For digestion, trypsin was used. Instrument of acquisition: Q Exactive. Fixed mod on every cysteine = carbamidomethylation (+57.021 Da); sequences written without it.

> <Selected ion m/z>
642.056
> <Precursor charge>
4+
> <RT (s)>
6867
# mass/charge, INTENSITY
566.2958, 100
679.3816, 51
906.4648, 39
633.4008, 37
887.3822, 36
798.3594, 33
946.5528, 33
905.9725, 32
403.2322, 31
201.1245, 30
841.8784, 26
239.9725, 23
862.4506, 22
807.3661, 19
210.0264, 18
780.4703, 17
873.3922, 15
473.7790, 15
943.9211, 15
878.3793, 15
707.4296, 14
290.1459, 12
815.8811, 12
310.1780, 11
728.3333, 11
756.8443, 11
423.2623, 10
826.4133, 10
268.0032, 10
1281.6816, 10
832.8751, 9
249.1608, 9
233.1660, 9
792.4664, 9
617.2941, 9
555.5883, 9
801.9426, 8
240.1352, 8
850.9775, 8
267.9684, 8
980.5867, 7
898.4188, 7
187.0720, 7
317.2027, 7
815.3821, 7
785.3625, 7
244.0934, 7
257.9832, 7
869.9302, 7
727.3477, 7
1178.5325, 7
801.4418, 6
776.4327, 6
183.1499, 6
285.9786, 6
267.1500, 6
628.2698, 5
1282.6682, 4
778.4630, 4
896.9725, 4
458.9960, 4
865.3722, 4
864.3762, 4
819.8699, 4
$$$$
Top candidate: IFDDHVVDRQDDGTCLLYIDR
Certainty: secure, 99%
Modifications: only the fixed ones
Chemical formula: C110H169N31O38S
Bond coverage: 11 of 20
Residues whose order the peaks leave open: I1-H5, D8-D12, D20-R21
Annotated peaks:
ion	m/z
a2	233.1660
y2	290.1459
y3	403.2322
y4	566.2958
b5	628.2698
y5	679.3816
b6	727.3477
b12^2+	728.3333
b13^2+	756.8443
y6	792.4664
b14-18^2+	798.3594
b14^2+	807.3661
b7	826.4133
b15-18^2+	878.3793
b15^2+	887.3822
b16^2+	943.9211